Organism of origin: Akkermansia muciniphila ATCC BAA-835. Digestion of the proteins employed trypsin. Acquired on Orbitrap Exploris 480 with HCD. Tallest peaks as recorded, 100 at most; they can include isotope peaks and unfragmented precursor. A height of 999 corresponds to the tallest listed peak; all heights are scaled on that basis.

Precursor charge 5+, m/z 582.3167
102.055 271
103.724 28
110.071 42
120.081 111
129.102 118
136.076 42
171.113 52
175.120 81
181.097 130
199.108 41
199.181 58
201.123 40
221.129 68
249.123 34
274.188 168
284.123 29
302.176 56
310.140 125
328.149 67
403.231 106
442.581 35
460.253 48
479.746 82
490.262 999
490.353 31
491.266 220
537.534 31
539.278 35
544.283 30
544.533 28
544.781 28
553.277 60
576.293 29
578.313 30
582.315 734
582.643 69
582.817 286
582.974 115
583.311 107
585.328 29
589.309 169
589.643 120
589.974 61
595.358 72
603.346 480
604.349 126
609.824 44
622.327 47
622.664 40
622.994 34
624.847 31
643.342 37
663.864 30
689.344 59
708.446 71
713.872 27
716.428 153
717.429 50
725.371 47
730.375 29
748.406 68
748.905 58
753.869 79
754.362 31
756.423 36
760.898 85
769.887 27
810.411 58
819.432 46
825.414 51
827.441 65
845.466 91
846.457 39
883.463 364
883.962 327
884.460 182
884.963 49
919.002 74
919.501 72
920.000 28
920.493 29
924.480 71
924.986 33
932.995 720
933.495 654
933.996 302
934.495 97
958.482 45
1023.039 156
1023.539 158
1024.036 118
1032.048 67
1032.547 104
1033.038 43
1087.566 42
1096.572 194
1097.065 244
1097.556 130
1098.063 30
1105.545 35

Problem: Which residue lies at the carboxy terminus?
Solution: R (arginine).

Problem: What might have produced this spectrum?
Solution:
1. KAKDAELSDFIYRVEVPTELISEVR (prob. 0.99)

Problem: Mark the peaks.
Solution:
175.120 y1
274.188 y2
403.231 y3
490.262 y4
603.346 y5
302.176 y5++
716.428 y6
845.466 y7
643.342 b6
756.423 b7
958.482 b9
479.746 b9++
1105.545 b10
553.277 b10++
609.824 b11++
883.463 b15++
589.309 b15+++
932.995 b16++
622.327 b16+++
1032.048 b18++
1096.572 b19++
585.328 y5-H2O
544.283 b10-H2O++
760.898 b13-NH3++
810.411 b14-NH3++
924.480 b16-NH3++
1023.039 b18-H2O++
1087.566 b19-H2O++
582.315 precursor^5
171.113 internal-PT-CO
181.097 internal-PT-H2O
199.108 internal-PT
201.123 internal-LS
310.140 internal-PTE-H2O
328.149 internal-PTE
102.055 imm. E
120.081 imm. F
136.076 imm. Y
491.266 y4 iso1
544.781 b10-H2O++ iso1
589.643 b15+++ iso1
589.974 b15+++ iso2
604.349 y5 iso1
622.664 b16+++ iso1
622.994 b16+++ iso2
717.429 y6 iso1
883.962 b15++ iso1
884.460 b15++ iso2
884.963 b15++ iso3
924.986 b16-NH3++ iso1
933.495 b16++ iso1
933.996 b16++ iso2
934.495 b16++ iso3
1023.539 b18-H2O++ iso1
1024.036 b18-H2O++ iso2
1032.547 b18++ iso1
1097.065 b19++ iso1

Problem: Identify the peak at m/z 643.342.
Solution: m/z 643.342 is labelled b6, which refers to the first 6 residues (KAKDAE), charge 1+.

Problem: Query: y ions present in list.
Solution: y1, y2, y3, y4, y5, y6 and y7.

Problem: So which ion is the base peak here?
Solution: That's y4 at m/z 490.262, in other words the last 4 residues (SEVR), charge 1+.